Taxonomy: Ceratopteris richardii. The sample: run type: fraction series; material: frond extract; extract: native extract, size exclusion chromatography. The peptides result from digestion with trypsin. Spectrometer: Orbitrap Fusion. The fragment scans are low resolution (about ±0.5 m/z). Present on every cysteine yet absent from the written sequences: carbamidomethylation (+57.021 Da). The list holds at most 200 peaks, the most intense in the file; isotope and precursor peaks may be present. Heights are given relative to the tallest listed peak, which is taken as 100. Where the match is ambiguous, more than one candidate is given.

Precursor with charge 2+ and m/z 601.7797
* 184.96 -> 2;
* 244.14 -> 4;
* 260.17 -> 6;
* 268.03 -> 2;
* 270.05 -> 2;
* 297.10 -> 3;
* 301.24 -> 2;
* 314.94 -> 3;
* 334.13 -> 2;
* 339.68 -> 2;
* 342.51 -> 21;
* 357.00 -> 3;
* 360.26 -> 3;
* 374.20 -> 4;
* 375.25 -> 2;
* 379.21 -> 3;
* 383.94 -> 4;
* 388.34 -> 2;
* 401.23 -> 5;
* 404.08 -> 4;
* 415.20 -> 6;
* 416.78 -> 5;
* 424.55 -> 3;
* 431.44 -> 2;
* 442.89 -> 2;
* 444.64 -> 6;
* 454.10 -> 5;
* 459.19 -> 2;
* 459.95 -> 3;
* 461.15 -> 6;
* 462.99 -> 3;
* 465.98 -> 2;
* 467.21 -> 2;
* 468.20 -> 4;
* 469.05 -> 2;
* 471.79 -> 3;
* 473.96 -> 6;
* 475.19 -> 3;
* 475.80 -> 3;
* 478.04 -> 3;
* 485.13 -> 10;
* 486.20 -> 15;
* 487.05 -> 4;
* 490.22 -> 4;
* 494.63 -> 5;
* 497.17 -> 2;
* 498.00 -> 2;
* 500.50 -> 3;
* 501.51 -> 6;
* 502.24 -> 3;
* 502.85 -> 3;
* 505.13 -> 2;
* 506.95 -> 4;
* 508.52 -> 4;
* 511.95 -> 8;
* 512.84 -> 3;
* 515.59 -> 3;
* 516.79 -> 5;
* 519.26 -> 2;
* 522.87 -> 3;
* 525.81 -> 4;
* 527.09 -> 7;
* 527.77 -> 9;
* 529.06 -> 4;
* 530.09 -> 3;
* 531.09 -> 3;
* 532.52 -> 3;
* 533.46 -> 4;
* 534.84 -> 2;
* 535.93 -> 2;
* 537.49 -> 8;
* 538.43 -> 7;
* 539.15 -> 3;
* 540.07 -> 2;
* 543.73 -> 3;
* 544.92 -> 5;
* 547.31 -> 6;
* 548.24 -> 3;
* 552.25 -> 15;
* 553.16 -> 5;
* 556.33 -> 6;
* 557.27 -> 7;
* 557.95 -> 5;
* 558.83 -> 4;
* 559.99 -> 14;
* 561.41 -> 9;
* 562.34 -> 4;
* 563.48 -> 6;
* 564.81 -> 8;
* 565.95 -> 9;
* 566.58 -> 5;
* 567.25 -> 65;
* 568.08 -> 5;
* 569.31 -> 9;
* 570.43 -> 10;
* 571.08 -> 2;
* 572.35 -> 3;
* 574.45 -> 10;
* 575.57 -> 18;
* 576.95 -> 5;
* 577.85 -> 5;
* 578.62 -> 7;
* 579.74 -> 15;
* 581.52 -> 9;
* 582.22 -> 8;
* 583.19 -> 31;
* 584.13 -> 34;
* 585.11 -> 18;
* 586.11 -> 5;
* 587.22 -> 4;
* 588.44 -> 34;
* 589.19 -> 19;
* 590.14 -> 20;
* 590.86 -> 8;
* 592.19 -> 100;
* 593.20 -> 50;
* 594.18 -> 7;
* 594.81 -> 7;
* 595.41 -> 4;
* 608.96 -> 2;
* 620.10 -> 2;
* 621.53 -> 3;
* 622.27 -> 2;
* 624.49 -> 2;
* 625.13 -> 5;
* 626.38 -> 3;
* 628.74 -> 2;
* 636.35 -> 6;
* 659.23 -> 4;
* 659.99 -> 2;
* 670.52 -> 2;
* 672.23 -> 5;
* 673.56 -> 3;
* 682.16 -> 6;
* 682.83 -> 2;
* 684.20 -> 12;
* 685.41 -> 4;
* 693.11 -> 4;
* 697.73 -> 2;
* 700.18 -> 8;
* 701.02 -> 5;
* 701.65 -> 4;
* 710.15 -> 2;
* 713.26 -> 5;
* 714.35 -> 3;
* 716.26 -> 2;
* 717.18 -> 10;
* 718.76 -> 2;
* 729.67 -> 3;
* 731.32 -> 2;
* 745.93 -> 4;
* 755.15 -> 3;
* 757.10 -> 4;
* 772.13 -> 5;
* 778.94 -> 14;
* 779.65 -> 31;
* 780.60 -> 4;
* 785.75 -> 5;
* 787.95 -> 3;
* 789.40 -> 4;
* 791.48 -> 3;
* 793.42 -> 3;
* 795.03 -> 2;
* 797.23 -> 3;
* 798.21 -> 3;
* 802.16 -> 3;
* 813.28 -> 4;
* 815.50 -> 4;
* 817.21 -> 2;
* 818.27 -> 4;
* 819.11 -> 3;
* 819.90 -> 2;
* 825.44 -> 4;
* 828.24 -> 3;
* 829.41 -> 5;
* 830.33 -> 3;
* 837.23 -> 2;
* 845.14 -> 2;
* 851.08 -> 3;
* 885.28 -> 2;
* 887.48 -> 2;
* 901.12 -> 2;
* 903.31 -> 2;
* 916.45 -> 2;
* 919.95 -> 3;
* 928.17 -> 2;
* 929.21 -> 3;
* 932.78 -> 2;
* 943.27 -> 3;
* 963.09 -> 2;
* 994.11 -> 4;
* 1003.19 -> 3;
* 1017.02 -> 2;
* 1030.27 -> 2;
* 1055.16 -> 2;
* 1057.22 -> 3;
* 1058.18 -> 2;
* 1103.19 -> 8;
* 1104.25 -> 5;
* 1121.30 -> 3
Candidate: GDSDDINPELK, probability 90%
Mods: none
Chemical formula: C49H79N13O22
Monoisotopic mass: 1201.5463 Da
Mass error: -1.2 ppm
Intensity explained: 4%
Cleavages seen: 2 of 10
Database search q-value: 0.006
Source protein: Uncharacterized protein (KP509_34G032800, A0A8T2QK43)
Assignments: y4 at 486.20, b7 at 717.18, b7-17 at 700.18, b7-17 13C at 701.02, b5 at 490.22, y4 13C at 487.05